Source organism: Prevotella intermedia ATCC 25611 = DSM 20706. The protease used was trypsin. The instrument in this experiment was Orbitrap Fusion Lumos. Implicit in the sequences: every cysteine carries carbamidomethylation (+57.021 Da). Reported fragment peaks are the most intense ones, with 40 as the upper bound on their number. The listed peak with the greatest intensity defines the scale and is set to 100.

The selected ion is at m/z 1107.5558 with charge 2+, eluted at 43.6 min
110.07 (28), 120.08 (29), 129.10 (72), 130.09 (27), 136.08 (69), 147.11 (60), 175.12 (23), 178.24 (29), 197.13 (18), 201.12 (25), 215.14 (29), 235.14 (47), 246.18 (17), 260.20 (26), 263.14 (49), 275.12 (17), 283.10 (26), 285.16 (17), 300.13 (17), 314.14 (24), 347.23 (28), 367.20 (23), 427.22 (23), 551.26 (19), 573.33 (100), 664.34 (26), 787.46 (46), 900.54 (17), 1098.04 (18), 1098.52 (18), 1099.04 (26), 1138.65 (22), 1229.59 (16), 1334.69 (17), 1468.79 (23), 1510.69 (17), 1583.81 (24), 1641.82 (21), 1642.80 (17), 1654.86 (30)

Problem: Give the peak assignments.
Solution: 147.11 y1 | 260.20 y2 | 347.23 y3 | 573.33 y5 | 787.46 y7 | 900.54 y8 | 1138.65 y10 | 1468.79 y13 | 1583.81 y14 | 1654.86 y15 | 285.16 b3 | 1641.82 b16 | 129.10 y1-H2O | 130.09 y1-NH3 | 1510.69 b15-H2O | 1099.04 precursor-NH3++ | 197.13 internal IT-H2O | 201.12 internal SI | 215.14 internal IT | 300.13 internal GNGA | 314.14 internal PES | 427.22 internal LPES | 110.07 immonium H | 120.08 immonium F

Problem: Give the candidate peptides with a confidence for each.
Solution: IGNGAFADCGITHITLPESIK - strong

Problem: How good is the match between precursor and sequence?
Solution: The computed m/z is 1107.5648; the error is therefore -8.1 ppm.

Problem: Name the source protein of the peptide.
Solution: Cell surface protein (CUC04_01265, A0A2G9IEI3), residues 551 to 571; the same sequence is also encoded elsewhere (other genes: 1).

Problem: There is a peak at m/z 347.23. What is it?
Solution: Peak at m/z 347.23, assigned y3: the last 3 residues (SIK), charge 1+.

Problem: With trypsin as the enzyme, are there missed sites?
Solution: The peptide contains none.